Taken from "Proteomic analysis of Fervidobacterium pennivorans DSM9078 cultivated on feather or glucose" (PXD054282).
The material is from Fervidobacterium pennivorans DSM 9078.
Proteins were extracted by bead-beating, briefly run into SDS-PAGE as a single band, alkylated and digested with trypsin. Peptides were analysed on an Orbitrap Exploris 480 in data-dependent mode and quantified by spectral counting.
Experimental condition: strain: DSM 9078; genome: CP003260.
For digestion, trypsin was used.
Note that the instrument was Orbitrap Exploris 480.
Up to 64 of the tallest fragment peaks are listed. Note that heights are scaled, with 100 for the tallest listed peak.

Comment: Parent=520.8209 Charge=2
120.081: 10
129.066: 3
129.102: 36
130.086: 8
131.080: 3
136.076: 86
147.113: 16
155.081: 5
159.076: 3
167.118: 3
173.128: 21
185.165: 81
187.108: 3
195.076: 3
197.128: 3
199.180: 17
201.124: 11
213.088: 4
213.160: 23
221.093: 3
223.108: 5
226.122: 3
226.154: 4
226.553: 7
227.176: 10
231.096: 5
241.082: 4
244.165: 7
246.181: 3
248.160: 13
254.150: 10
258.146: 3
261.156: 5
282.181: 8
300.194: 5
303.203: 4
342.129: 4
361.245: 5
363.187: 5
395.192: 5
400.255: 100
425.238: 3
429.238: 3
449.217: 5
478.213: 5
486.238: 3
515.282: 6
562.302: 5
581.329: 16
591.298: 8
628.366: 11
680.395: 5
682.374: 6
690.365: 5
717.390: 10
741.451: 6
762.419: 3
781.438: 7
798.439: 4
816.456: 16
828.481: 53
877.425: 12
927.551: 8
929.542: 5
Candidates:
* IVSILDPGVK - 99%
Calculated monoisotopic mass: 1039.6277 Da; Organism: Fervidobacterium pennivorans; Stretches of unproven order: none
Fragment annotation:
129.10	y1-H2O
130.09	y1-NH3
147.11	y1
155.08	internal-PG
173.13	internal-SI-CO
185.17	a2
187.11	internal-VS
199.18	internal-IL-CO
201.12	internal-SI
213.09	internal-DP
213.16	b2
227.18	internal-IL
246.18	y2
254.15	internal-PGV
258.15	y5(2+)
282.18	b3-H2O
300.19	b3
303.20	y3
400.26	y4
429.24	internal-SILD
515.28	y5
628.37	y6
741.45	y7
828.48	y8
927.55	y9
Probable co-eluting peptide: C[+57.0215]KAFISYVIDSEK (3+), giving y3 363.19, y4 478.21, y5 591.30, y6 690.37